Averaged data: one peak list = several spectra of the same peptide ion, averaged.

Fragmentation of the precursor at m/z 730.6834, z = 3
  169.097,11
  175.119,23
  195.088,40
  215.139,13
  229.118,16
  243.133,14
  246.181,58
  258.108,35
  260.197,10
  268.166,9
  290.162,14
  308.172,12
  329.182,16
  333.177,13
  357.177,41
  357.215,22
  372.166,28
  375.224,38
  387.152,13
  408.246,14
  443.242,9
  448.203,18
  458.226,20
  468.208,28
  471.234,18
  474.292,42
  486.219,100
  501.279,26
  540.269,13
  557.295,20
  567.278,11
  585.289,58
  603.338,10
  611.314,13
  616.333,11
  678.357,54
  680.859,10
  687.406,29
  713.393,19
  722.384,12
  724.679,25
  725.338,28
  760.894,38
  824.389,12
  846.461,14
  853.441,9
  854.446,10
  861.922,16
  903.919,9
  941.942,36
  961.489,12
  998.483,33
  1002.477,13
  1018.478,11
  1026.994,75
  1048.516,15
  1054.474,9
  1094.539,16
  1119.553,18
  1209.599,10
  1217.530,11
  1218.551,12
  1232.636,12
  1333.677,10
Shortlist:
1. HGLC(+57.02)SDLGFSDADRKENIR	90%
Calculated monoisotopic mass: 2189.0284 Da
Cleavages seen: 8 of 18
Species: Escherichia coli
Labelled peaks:
- y1, 175.12
- b2, 195.09
- b3-18, 290.16
- b3, 308.17
- int ENI, 357.18
- y6(2+), 408.25
- b4, 468.21
- y8(2+), 501.28
- prec-18(3+), 724.68
- y13(2+), 760.89
- y15(2+), 861.92
- y16(2+), 941.94
- y17(2+), 998.48
- y18-17(2+), 1018.48
- y18(2+), 1026.99

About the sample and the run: Organism of origin: Escherichia coli. Fragmentation by HCD.